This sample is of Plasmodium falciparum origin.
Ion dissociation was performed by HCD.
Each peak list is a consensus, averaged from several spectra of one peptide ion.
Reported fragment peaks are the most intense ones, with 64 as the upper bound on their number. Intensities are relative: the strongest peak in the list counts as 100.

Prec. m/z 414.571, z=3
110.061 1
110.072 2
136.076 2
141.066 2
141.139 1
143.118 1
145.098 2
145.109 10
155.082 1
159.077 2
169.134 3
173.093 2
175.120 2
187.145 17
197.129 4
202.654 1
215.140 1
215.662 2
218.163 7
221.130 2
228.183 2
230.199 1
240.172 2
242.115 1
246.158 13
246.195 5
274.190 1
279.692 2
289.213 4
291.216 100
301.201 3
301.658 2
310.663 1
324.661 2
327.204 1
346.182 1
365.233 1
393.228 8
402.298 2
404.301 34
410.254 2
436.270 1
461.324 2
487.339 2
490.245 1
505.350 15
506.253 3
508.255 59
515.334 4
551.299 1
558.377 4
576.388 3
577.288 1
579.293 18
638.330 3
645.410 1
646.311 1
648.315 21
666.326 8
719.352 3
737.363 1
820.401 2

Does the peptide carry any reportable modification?
Yes. To be listed: an iTRAQ 4-plex tag on the N-terminus and an iTRAQ 4-plex tag on K9.

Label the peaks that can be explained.
AS-H2O internal 141.066; AT-CO internal 145.098; intact tag 145.109; AT-H2O internal 155.082; AS internal 159.077; AT internal 173.093; TI-CO internal 187.145; TI-H2O internal 197.129; y2^2 202.654; TI internal 215.140; a1 218.163; b1 246.158; y1-NH3 274.190; y4-H2O^2 279.692; y1 291.216; a2 365.233; b2 393.228; y2 404.301; y3-H2O 487.339; b3-H2O 490.245; y3 505.350; b3 508.255; a4 551.299; y4-H2O 558.377; y4 576.388; b4 579.293; a5 638.330; y5-H2O 645.410; b5-H2O 648.315; b5 666.326; b6-H2O 719.352; b6 737.363; b7-H2O 820.401

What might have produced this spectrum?
[iTRAQ4plex]-TFDASATIK[iTRAQ4plex]
Confidence: secure
Not ruled out: none

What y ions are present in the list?
y1, y2, y3 and y4.

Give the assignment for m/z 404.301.
m/z 404.301 = y2; the last 2 residues (IK), charge 1+.

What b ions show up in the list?
b1, b2, b3, b4, b5 and b6.